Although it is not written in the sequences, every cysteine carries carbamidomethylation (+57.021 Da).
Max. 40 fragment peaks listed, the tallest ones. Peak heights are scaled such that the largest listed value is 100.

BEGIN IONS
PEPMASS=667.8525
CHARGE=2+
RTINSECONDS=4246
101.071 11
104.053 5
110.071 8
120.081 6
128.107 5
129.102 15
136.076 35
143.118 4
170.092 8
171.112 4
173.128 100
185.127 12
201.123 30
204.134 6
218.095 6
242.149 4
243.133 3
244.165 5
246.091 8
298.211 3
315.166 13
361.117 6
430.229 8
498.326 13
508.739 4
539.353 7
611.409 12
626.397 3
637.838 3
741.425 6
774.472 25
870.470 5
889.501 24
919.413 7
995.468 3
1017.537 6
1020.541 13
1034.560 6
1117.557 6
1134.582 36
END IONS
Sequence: TVNMDYLSLLR(+10.01) (confidence 99%)
PTMs: a heavy SILAC label on R11 | Calculated mass: 1333.6939 Da | Mass error: -2.6 ppm | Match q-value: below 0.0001 | Protein: Replication factor C subunit 1 (RFC1, P35251) | Location: 993-1003 | Organism: Homo sapiens | Stretches of unproven order: T1-V2, S8-L9
Peak annotations:
173.128  a2
1134.582  y9
136.076  imm(Y)
201.123  b2
774.472  y6
889.501  y7
498.326  y4
1020.541  y8
315.166  b3
185.127  y1
611.409  y5
246.091  int NM
361.117  int NMD
1117.557  y9-NH3
218.095  int NM-CO
104.053  imm(M)
298.211  y2

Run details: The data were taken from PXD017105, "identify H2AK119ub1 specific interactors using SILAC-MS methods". Organism(s): Homo sapiens. Sample details: strain: HEK293T; material: nuclear extract pull-down; extract: mononucleosome pull-down, in-gel digest; bait: H2AK119ub1 mononucleosome and unmodified H2A mononucleosome mixed. Digestion protease: trypsin. The mass spectrometer used was Q Exactive, with HCD as the fragmentation method.